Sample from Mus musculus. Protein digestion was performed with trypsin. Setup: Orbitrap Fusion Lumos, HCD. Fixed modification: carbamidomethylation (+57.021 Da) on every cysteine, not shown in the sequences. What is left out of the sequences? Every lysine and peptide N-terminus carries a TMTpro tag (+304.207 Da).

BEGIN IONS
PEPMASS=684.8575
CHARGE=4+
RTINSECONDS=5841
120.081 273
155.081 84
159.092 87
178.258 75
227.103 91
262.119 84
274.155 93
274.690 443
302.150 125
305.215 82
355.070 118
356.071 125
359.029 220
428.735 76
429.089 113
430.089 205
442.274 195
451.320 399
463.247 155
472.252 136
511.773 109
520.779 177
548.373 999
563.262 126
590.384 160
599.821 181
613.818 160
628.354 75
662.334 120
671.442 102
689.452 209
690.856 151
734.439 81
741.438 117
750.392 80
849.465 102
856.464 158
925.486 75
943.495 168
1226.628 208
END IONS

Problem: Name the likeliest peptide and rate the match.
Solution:
1. HWLDSPWPGFFNVDGEPK	0.99

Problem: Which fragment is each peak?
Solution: 120.081 [imm. F], 155.081 [internal-PG], 159.092 [imm. W], 227.103 [internal-EP], 262.119 [internal-FN], 274.690 [y2(2+)], 302.150 [internal-PGF], 305.215 [intact tag], 428.735 [b4(2+)], 442.274 [b1], 451.320 [y1], 463.247 [b5-H2O(2+)], 472.252 [b5(2+)], 511.773 [b6-H2O(2+)], 520.779 [b6(2+)], 548.373 [y2], 563.262 [internal-PGFFN], 613.818 [b7(2+)], 628.354 [b2], 662.334 [internal-PGFFNV], 690.856 [b9(2+)], 734.439 [y4], 741.438 [b3], 849.465 [y5], 856.464 [b4], 925.486 [b5-H2O], 943.495 [b5], 1226.628 [b7]

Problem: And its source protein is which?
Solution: 2-oxoglutarate dehydrogenase-like, mitochondrial (Ogdhl, E9Q7L0), residues 589 to 606.

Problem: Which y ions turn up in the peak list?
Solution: y1, y2, y4 and y5.